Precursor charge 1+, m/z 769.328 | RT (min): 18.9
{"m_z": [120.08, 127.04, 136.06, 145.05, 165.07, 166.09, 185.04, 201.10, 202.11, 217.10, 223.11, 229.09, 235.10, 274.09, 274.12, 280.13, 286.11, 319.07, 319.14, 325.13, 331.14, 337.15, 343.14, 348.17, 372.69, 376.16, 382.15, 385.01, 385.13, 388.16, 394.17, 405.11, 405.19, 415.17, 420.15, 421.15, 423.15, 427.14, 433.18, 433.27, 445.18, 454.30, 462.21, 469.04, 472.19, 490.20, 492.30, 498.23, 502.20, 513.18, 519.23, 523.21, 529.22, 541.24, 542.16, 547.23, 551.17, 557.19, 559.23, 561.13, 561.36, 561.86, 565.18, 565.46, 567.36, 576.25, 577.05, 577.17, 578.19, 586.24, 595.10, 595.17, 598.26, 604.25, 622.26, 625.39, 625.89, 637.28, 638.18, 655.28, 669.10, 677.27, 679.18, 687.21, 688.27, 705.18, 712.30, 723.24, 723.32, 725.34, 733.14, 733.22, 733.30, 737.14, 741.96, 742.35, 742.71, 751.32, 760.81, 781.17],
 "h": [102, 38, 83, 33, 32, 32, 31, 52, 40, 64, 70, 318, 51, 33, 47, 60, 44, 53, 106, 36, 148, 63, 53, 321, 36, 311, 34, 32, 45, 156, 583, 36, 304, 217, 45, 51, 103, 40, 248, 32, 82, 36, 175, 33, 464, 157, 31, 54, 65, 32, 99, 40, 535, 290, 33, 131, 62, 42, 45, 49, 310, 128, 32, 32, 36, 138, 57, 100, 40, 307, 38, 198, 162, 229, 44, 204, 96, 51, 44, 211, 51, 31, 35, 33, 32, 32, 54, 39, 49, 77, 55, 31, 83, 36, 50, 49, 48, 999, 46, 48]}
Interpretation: GGGGFGGGGF, 0.98
Mods: none
Molecular formula: C34H44N10O11
Calculated mass: 768.3191 Da
Matched intensity: 61%
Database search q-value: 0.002
Explained peaks: 120.08 = F immonium | 166.09 = y1 | 201.10 = a4 | 223.11 = y2 | 229.09 = b4 | 280.13 = y3 | 319.14 = y4-H2O | 337.15 = y4 | 348.17 = a5 | 376.16 = b5 | 394.17 = y5 | 405.19 = a6 | 415.17 = b6-H2O | 433.18 = b6 | 462.21 = a7 | 472.19 = b7-H2O | 490.20 = b7 | 519.23 = a8 | 529.22 = b8-H2O | 541.24 = y6 | 547.23 = b8 | 576.25 = a9 | 586.24 = b9-H2O | 598.26 = y7 | 604.25 = b9 | 655.28 = y8 | 712.30 = y9 | 751.32 = precursor-H2O

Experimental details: This sample is of Homo sapiens origin. Enzyme field: none; sample not digested. The method of fragmentation was HCD.